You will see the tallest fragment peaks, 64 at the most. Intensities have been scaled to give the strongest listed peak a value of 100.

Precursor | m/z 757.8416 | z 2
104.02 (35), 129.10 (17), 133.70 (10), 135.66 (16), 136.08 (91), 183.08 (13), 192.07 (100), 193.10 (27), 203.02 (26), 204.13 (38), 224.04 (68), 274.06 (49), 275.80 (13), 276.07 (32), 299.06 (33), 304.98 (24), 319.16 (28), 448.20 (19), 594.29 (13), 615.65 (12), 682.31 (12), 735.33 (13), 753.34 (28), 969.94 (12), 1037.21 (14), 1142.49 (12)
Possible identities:
1. EAGYNNIASFEN[Deamidated]GK 0.90
Modifications: deamidation on N12 | Elemental formula: C65H95N17O25 | Precursor error: +0.1 ppm | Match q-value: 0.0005 | Taxon: Bacillus subtilis | Neutral mass: 1513.669 Da | Order taken from the database: E1-I7, S9-F10, G13-K14
Ion assignments: 129.10 is y1-H2O, 136.08 is Imm-Y, 183.08 is b2-H2O, 204.13 is y2, 319.16 is y3, 448.20 is y4, 682.31 is y6, 735.33 is y7-H2O, 753.34 is y7

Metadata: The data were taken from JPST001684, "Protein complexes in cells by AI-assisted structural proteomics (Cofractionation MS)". Organism(s): Bacillus subtilis subsp. subtilis str. 168. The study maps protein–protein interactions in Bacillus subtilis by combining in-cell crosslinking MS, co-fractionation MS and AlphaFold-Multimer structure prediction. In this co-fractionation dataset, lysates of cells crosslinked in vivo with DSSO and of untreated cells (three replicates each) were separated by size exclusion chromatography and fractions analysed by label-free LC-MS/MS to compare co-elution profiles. Conditions of this sample: strain: 168. Peptides were produced with trypsin as the protease. The measurements were made on Q Exactive.